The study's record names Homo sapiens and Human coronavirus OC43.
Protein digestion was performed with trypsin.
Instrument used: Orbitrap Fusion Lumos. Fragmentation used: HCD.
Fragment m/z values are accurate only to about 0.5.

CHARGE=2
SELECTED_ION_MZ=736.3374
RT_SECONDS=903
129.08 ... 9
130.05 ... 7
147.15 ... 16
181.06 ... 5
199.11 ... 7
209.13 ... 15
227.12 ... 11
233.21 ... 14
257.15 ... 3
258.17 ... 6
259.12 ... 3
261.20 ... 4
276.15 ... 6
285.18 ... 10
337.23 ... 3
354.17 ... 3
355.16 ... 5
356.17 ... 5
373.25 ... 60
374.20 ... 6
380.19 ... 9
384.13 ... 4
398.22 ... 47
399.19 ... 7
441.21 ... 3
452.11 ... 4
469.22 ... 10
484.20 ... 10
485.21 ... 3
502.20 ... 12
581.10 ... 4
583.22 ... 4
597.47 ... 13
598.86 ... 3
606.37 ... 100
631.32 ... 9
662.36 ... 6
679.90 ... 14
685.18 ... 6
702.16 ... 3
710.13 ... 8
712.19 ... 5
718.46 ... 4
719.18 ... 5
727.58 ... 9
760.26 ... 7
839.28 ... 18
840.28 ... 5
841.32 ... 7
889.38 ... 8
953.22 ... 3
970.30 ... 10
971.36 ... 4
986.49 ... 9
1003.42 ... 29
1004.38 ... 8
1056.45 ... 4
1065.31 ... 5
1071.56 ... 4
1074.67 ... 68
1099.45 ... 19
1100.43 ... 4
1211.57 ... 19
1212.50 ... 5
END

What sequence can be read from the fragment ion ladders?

The precursor's neutral mass is 1470.660 Da, given m/z 736.3374 and charge 2+.

From the C-terminus, the y series, with water plus one proton (19.018) as its origin:
y1 147.15: +128.13 = K/Q
y2 276.15: +129.00 = E
y3 373.25: +97.10 = P
y5 631.32: +258.07 = a mass that would fit E + E
y6 760.26: +128.94 = E
y7 889.38: +129.12 = E
y8 1003.42: +114.04 = N
y9 1074.67: +71.25 = A
y10 1211.57: +136.90 = H
Delta mass, final y ion to intact peptide (MH+): 260.10 = a gap that may be E + M, or F + L/I, or L/I + M(+15.99), or P + Y (this step gives no order)

b ladder as read from the N-terminus, with a proton (1.007) as the base:
b2 261.20: +260.19 = a gap that may be E + M, or F + L/I, or L/I + M(+15.99), or P + Y (this step gives no order)
b3 398.22: +137.02 = H
b4 469.22: +71.00 = A
b5 583.22: +114.00 = N
b7 841.32: +258.10 = a mass that would fit E + E
b8 970.30: +128.98 = E
b9 1099.45: +129.15 = E
The whole peptide (MH+ - H2O) lies 354.21 above the last b ion, matching residues not identified by this step

Sequence with mass gaps: (260.19 Da)HANEEEEPE(K/Q).

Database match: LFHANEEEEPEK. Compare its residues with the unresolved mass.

LF accounts for the 260.19 gap (calc. 260.152).
The peptide's calculated mass is 1470.663 Da.

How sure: 0.99
Annotated peaks: y1-H2O at 129.08; y1 at 147.15; a2 at 233.21; y2-H2O at 258.17; b2 at 261.20; y2 at 276.15; y3-H2O at 355.16; y3-NH3 at 356.17; y3 at 373.25; y3+i at 374.20; b3-H2O at 380.19; b3 at 398.22; b3+i at 399.19; a4 at 441.21; b4 at 469.22; y4-H2O at 484.20; y4 or y8^2 at 502.20; b5 at 583.22; y10-H2O^2 at 597.47; y10^2 at 606.37; y5 at 631.32; y11^2 at 679.90; prec-H2O^2 at 727.58; y6 at 760.26; b7 at 841.32; y7 at 889.38; b8 at 970.30; b8+i at 971.36; y8-NH3 at 986.49; y8 at 1003.42; y8+i at 1004.38; y9-H2O at 1056.45; a9 at 1071.56; y9 at 1074.67; b9 at 1099.45; b9+i at 1100.43; y10 at 1211.57; y10+i at 1212.50